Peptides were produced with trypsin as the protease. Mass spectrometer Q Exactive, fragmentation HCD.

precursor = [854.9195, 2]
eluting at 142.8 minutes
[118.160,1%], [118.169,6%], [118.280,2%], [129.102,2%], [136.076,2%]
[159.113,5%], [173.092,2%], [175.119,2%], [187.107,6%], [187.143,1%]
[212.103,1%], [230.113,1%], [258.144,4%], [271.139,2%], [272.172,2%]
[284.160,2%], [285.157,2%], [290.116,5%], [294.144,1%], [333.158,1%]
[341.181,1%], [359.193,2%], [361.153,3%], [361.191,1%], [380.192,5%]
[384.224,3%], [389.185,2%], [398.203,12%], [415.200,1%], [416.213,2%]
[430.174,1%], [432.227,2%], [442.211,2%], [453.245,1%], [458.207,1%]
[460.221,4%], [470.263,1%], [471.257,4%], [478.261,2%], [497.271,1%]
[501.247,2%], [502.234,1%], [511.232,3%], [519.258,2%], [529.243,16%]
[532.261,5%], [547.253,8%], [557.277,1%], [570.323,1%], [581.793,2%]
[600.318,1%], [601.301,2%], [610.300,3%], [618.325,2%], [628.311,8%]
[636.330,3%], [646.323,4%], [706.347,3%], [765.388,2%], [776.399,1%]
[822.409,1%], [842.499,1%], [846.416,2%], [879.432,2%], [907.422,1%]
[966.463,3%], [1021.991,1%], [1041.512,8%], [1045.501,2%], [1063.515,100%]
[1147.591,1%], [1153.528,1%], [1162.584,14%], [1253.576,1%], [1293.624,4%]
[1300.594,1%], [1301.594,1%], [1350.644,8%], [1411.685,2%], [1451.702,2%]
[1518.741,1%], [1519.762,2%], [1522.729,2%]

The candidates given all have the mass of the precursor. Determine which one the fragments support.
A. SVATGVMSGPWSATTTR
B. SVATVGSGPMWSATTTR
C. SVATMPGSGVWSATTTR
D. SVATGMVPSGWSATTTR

Best fit: D

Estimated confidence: confident
Annotated peaks: {"a2": 159.113, "internal AT": 173.092, "y1": 175.119, "b2": 187.107, "internal ATG-H2O": 212.103, "internal ATG": 230.113, "b3": 258.144, "internal VPS": 284.160, "internal TGM": 290.116, "b4-H2O": 341.181, "b4": 359.193, "internal ATGM": 361.153, "internal TGMV": 389.185, "b5-H2O": 398.203, "internal MVPS": 415.200, "b5": 416.213, "y4": 478.261, "a6": 519.258, "b6-H2O": 529.243, "y10++": 532.261, "b6": 547.253, "y11++": 581.793, "y6-H2O": 618.325, "b7-H2O": 628.311, "y6": 636.330, "b7": 646.323, "y7": 822.409, "y8": 879.432, "y9": 966.463, "y10-H2O": 1045.501, "y10": 1063.515, "y11": 1162.584, "y12": 1293.624, "y13": 1350.644, "y14": 1451.702, "y15": 1522.729}